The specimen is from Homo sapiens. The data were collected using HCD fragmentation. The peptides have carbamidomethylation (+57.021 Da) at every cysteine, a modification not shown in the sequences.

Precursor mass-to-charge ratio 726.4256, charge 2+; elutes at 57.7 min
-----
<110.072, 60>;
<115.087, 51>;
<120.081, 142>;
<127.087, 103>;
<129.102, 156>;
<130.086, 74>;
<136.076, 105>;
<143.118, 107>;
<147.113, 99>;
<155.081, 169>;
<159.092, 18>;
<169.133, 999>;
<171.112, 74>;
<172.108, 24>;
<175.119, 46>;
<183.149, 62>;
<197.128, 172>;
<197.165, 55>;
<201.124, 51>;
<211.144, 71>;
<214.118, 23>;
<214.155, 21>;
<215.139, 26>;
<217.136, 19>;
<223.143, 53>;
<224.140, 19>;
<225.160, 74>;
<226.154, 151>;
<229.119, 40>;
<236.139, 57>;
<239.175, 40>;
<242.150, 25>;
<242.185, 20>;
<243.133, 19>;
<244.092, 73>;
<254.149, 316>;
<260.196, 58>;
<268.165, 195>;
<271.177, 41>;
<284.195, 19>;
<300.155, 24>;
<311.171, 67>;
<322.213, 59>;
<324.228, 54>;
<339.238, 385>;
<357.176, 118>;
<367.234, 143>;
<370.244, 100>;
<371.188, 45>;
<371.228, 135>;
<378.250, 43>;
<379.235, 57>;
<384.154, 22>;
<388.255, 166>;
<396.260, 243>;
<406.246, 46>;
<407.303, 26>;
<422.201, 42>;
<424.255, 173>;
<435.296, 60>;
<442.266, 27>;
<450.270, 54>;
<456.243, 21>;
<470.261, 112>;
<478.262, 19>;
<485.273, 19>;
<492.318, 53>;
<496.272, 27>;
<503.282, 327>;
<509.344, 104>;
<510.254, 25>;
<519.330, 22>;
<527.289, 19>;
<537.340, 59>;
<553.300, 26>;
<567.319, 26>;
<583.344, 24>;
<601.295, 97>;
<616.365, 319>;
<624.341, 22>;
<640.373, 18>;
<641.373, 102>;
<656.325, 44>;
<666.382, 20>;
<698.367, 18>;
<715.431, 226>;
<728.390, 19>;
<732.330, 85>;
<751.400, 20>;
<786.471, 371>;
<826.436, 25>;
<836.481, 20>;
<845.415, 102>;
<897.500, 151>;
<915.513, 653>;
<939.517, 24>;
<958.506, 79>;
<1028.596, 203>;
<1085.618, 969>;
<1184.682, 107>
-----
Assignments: y1 at 147.11, y2 at 260.20, y3 at 388.26, y4 at 503.28, y5 at 616.37, y6 at 715.43, y7 at 786.47, y8 at 915.51, y9 at 1028.60, y10 at 1085.62, y11 at 1184.68, y12^2 at 641.37, b2 at 171.11, b3 at 268.17, b4 at 367.23, b5 at 424.26, b6 at 537.34, b7 at 666.38, b9 at 836.48, y1-H2O at 129.10, y1-NH3 at 130.09, y2-H2O at 242.19, y3-H2O at 370.24, y3-NH3 at 371.23, y4-H2O at 485.27, y8-H2O at 897.50, b5-H2O at 406.25, b6-H2O at 519.33, a2 at 143.12, a4 at 339.24, a5 at 396.26, a6 at 509.34, int GP-CO at 127.09, int GP at 155.08, int PV-CO at 169.13, int PV at 197.13, int LD-CO at 201.12, int QL-CO at 214.16, int IE-CO at 215.14, int LD at 229.12, int QL at 242.15, int IE at 243.13, int DQ at 244.09, int GPV at 254.15, int AVL at 284.20, int GIE at 300.16, int GPVG at 311.17, int LDQ at 357.18, int VLDQ at 456.24, int LDQL at 470.26, int PVGIE at 496.27
Putative IDs:
* LGPVGIEAVLDQLK	99%
Modifications: none | Elemental formula: C66H114N16O20 | Precursor error: -2.0 ppm | Bonds covered: 12 of 13 | Order not shown by the fragments: L1-G2